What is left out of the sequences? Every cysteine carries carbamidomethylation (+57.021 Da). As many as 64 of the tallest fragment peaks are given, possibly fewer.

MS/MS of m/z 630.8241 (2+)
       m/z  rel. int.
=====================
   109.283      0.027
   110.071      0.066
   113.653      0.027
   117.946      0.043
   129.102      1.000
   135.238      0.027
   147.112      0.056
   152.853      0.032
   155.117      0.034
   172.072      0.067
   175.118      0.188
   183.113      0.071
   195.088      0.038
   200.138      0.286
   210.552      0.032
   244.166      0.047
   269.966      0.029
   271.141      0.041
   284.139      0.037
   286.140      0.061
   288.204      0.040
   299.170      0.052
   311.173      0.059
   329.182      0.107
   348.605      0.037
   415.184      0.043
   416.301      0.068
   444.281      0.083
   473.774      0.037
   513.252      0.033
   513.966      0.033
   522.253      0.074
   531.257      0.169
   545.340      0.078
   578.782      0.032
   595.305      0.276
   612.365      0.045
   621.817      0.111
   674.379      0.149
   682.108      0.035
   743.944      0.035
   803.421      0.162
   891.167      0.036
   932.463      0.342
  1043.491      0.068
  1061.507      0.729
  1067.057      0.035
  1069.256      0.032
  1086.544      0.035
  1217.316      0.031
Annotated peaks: 175.118 = y(1); 183.113 = b(2)-NH3; 200.138 = b(2); 288.204 = y(2); 311.173 = b(3)-H2O; 329.182 = b(3); 416.301 = y(3); 522.253 = y(8)-H2O++; 531.257 = y(8)++; 545.340 = y(4); 595.305 = y(9)++; 621.817 = precursor-H2O++; 674.379 = y(5); 803.421 = y(6); 932.463 = y(7); 1043.491 = y(8)-H2O; 1061.507 = y(8); 1086.544 = b(9)
Candidates, best first: {"AKEEEEEKIR": "50%", "AKEEEEEKLR": "50%"}
Precursor neutral mass: 1259.634 Da

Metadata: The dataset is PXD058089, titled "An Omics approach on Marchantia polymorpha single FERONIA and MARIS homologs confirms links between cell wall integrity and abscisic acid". Taxon: Marchantia polymorpha. The sample: run type: fraction series; material: thallus with rhizoids; pooled conditions: Tak-1, Tak-2, Mpfer-1, Mpmri-1; extract: strong cation exchange fractionation; fraction: SCX fraction 7. The protease used was trypsin. Fragmentation by HCD; spectra measured on Q Exactive Plus.